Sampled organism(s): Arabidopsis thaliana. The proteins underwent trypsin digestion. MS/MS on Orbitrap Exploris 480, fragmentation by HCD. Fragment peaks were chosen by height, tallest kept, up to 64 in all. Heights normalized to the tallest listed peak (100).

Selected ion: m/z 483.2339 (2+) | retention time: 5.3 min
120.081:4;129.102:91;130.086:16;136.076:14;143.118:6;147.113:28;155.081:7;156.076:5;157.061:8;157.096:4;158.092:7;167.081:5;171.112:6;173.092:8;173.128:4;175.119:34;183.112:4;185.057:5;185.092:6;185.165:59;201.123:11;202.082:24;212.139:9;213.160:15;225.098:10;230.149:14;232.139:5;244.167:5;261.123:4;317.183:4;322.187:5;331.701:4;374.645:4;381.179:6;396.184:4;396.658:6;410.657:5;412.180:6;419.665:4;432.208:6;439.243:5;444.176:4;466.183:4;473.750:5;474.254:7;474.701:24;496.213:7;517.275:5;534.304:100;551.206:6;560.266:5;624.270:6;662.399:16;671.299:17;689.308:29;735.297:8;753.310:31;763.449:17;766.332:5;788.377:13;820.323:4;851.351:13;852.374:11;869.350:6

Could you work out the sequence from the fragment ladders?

For the precursor at m/z 483.2339 in charge state 2+, the neutral mass is 964.453 Da.

From a start of water plus a proton (19.018), the y ions read from the C-terminal end:
y1 147.113: +128.095 = K
y3 381.179: +234.066 = possibly C + M, or M(+15.99) + S (order not shown)
y4 496.213: +115.034 = D
y5 624.270: +128.057 = Q
y6 753.310: +129.040 = E
y7 852.374: +99.064 = V
End of the y ladder to MH+: 113.09 = L/I

Combined: LVEQD[gap 234.066]K. These steps give only the mass of each gap. Any L could be I.

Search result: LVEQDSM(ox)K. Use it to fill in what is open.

Gap 234.066 -> SM(ox) (234.067)
Calculated mass 964.454 Da; observed 964.453 Da.

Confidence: near certain
Peaks accounted for: y(1)-H2O at 129.10; y(1)-NH3 at 130.09; y(1) at 147.11; a(2) at 185.17; b(2) at 213.16; y(2)-CH4SO at 230.15; y(3)-CH4SO at 317.18; y(3) at 381.18; y(4)-CH4SO at 432.21; y(4) at 496.21; y(5)-CH4SO at 560.27; y(5) at 624.27; y(6)-CH4SO at 689.31; y(6)-H2O at 735.30; y(6) at 753.31; y(7)-CH4SO at 788.38; y(7) at 852.37